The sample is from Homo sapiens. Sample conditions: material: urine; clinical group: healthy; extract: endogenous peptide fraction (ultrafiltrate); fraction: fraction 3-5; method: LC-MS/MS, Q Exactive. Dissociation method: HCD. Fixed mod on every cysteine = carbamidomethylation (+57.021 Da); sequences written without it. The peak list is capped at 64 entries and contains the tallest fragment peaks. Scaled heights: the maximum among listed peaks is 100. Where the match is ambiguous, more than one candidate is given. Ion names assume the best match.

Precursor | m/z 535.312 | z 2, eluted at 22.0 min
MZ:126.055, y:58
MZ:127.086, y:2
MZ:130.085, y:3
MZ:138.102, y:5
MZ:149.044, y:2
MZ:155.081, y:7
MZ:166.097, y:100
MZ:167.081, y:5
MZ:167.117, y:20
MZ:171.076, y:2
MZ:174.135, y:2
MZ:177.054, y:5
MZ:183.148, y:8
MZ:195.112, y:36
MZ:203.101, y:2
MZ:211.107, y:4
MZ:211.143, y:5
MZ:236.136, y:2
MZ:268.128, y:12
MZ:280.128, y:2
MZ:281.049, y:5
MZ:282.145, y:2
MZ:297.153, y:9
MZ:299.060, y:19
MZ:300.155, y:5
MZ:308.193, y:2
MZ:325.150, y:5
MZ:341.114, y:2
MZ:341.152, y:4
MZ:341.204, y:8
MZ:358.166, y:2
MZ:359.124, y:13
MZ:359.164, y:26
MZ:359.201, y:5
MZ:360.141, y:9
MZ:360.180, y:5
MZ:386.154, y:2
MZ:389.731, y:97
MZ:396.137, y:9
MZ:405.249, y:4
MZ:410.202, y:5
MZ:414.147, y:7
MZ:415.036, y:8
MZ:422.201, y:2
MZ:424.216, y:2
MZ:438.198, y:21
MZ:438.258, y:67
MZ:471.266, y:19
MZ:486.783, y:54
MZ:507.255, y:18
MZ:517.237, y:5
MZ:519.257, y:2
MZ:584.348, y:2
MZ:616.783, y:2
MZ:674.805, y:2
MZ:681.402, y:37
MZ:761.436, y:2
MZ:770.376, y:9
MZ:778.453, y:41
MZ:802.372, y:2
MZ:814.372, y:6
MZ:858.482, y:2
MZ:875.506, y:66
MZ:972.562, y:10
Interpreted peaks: y5 584.348, y6 +P 681.402, y6^2 341.204, y7 +P 778.453, y7^2 389.731, y8 +P 875.506, y8^2 438.258, y9 +P 972.562, y9^2 486.783, b2 +PP 195.112, y8-NH3 858.482, a2 167.117
First choice: PPPPPPQRLA (45%); alternatively PPPPPPPSRK (40%); alternatively PPPPPLRQAP (5%)